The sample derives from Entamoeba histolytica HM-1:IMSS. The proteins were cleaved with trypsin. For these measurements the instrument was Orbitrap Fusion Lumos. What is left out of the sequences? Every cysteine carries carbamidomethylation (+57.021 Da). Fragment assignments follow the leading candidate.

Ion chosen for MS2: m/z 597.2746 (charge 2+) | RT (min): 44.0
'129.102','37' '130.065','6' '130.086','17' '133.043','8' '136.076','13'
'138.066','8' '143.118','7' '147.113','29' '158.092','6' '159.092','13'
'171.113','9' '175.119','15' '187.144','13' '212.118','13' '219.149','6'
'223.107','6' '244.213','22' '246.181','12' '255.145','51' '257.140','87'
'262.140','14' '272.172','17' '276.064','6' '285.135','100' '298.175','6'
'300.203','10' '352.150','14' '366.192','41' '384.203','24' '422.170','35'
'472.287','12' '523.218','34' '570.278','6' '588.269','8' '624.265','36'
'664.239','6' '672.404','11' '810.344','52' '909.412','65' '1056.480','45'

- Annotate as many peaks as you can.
  129.102: y1-H2O
130.086: y1-NH3
133.043: C(cam) immonium
147.113: y1
159.092: W immonium
257.140: a2
262.140: y2
276.064: int(CD)
285.135: b2
366.192: b3-H2O
384.203: b3
422.170: y3
523.218: y4
570.278: b4
588.269: precursor-H2O++
624.265: y5
810.344: y6
909.412: y7
1056.480: y8

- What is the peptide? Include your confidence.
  {"HFVWTTCDK": "99%"}

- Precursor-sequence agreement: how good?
  Calculated m/z: 597.2740; error: +0.9 ppm.

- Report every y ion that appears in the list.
  y1, y2, y3, y4, y5, y6, y7 and y8.

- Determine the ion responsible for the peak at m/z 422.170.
  Ion y3 is the peak at m/z 422.170: the last 3 residues (CDK), charge 1+.

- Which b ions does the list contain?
  b2, b3 and b4.